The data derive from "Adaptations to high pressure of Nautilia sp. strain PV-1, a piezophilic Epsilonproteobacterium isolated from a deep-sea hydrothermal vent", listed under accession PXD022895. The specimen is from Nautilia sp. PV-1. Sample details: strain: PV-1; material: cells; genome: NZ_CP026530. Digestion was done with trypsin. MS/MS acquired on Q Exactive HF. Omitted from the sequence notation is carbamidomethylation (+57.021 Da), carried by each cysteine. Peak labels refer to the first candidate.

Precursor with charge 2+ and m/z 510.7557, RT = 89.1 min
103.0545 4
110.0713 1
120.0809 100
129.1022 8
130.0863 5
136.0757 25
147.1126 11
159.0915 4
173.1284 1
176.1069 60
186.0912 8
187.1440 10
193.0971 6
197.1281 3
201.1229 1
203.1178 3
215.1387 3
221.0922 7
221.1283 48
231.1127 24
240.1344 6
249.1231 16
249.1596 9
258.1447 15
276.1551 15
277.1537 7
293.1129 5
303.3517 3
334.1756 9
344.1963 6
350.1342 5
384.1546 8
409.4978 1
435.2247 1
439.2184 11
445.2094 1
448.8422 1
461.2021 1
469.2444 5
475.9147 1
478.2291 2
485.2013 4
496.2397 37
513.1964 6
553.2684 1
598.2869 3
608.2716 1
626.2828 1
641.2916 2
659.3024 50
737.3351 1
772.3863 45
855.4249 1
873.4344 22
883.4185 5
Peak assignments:
mz,ion
147.11,y1 +K
276.16,y2 +E
439.22,y3 +Y
496.24,y4 +G
659.30,y5 +Y
772.39,y6 +L
873.43,y7 +T
249.12,b2 +FT
129.10,y1-H2O
130.09,y1-NH3
258.14,y2-H2O
478.23,y4-H2O
641.29,y5-H2O
855.42,y7-H2O
231.11,b2-H2O
344.20,b3-H2O
221.13,a2
187.14,int. TL-CO
193.10,int. YG-CO
197.13,int. TL-H2O
215.14,int. TL
221.09,int. YG
249.16,int. LY-CO
277.15,int. LY
293.11,int. YE
334.18,int. LYG
350.13,int. GYE
384.15,int. YGY
435.22,int. TLYG
513.20,int. YGYE
120.08,Imm-F
136.08,Imm-Y
ID: FTLYGYEK [0.99]
Mods: none | Molecular formula: C50H69N9O14 | Precursor error: +0.4 ppm | Bond coverage: 7 of 7 | Precursor neutral mass: 1019.497 Da